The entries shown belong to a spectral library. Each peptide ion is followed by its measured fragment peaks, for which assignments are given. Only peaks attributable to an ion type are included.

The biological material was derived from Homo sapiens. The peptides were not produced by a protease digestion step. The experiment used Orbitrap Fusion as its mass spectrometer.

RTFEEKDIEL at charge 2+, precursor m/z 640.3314
243.134	2	y2-H2O
534.268	2	b4
635.315	2	a5
663.310	4	b5
791.408	2	b6
906.432	9	b7
1019.516	3	b8
1120.558	1	a9
1148.565	2	b9
1279.653	100	p
Confidence: 99%

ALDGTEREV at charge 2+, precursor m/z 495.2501
84.044	3	immonium E-H2O
86.097	39	immonium L/I
118.086	3	y1
157.134	34	a2
185.129	18	b2
229.118	5	y2-H2O
300.156	5	b3
403.231	4	y3
436.711	4	b8^2
450.728	3	y8-H2O^2
459.733	3	y8^2
532.274	6	y4
633.320	5	y5
690.342	35	y6
787.357	8	y7-H2O
788.339	3	y7-NH3
805.368	100	y7
Confidence: 99%